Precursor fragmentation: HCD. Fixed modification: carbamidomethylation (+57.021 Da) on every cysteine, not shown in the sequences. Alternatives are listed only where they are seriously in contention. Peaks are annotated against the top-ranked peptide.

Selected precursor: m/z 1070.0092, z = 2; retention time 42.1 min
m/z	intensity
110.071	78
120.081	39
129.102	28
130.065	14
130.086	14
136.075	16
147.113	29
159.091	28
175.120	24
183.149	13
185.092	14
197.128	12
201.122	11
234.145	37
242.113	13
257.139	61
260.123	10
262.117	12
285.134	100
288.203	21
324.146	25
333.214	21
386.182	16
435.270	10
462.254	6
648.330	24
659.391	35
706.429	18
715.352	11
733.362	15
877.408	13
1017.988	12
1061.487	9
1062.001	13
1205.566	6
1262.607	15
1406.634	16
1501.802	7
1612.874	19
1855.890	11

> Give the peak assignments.
  110.071 immonium H
  120.081 immonium F
  129.102 y(1)-H2O
  130.086 y(1)-NH3
  147.113 y(1)
  159.091 immonium W
  201.122 internal-SL
  234.145 y(2)
  257.139 a(2)
  285.134 b(2)
  333.214 y(3)
  386.182 b(3)
  462.254 y(4)
  648.330 y(5)
  715.352 b(6)-H2O
  733.362 b(6)
  877.408 b(8)
  1061.487 prec-NH3 2+
  1205.566 y(10)
  1262.607 b(12)
  1406.634 y(13)

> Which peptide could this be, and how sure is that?
HFTFSLGSGSLQNDWEVSK [firm, 99%]